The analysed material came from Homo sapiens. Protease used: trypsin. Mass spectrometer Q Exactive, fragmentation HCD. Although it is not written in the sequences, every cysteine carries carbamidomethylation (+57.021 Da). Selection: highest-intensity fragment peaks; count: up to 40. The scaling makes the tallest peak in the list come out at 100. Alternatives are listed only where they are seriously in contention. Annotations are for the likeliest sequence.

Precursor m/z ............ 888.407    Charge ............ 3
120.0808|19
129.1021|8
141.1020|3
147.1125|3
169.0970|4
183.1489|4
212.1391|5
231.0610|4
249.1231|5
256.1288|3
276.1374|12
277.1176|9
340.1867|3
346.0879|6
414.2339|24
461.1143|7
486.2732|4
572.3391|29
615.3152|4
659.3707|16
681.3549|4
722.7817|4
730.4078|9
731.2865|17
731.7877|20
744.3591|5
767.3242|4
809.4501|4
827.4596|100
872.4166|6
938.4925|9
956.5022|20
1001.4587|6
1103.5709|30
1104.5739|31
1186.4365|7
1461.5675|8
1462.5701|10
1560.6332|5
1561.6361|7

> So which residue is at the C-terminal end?
Lysine, written K.

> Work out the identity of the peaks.
120.0808 immonium F | 129.1021 y1-H2O | 141.1020 int(PA-CO) | 147.1125 y1 | 169.0970 int(PA) | 212.1391 b2-CH4SO | 231.0610 int(DD) | 249.1231 int(FE-CO) | 256.1288 int(PAS) | 276.1374 b2 | 277.1176 int(FE) | 340.1867 int(PIE) | 346.0879 int(DDD) | 414.2339 y8^2 | 461.1143 int(DDDD) | 486.2732 b4 | 572.3391 y5 | 615.3152 b5 | 659.3707 y6 | 730.4078 y7 | 731.2865 b13^2 | 731.7877 b13^2 iso1 | 744.3591 b6 | 809.4501 y8-H2O | 827.4596 y8 | 872.4166 b8 | 938.4925 y9-H2O | 956.5022 y9 | 1001.4587 b9 | 1103.5709 y10 | 1104.5739 y10 iso1 | 1461.5675 b13 | 1462.5701 b13 iso1 | 1560.6332 b14 | 1561.6361 b14 iso1

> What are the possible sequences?
M[Oxidation]KPIEEGAEDDDDVFEPASPNTLK
Estimated confidence: confident, 99%
Close rivals: none